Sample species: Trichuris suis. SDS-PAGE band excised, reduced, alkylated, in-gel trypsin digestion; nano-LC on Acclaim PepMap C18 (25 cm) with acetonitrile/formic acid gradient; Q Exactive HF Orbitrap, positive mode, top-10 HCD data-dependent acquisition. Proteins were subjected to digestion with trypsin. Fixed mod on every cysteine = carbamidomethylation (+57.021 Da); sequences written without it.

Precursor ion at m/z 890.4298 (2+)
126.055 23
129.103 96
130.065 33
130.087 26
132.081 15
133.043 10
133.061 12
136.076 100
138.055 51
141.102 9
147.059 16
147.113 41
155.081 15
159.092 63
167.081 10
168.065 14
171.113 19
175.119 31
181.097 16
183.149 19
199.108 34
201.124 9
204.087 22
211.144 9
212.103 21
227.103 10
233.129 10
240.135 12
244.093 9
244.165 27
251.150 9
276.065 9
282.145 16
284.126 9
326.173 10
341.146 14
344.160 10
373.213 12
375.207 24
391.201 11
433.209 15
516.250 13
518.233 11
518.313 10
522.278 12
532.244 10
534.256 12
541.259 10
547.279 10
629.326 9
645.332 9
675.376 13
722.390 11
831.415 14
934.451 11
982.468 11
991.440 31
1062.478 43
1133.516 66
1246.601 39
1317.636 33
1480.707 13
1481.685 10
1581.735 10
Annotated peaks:
175.119  y1
532.244  y4
645.332  y5
831.415  y6
991.440  y7
1062.478  y8
1133.516  y9
1246.601  y10
1317.636  y11
1480.707  y12
1581.735  y13
199.108  b2
534.256  b5
181.097  b2-H2O
282.145  b3-H2O
516.250  b5-H2O
629.326  b6-H2O
171.113  a2
244.093  internal NE
433.209  internal PTYA
133.043  C(cam) immonium
136.076  Y immonium
159.092  W immonium
Putative IDs:
1) TPTYALAACWINNER [secure]
Modified residues: only the fixed ones
Molecular formula: C78H118N22O24S
Explained intensity: 46%
Bond coverage: 11 of 14
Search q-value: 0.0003
Measured neutral mass: 1778.845 Da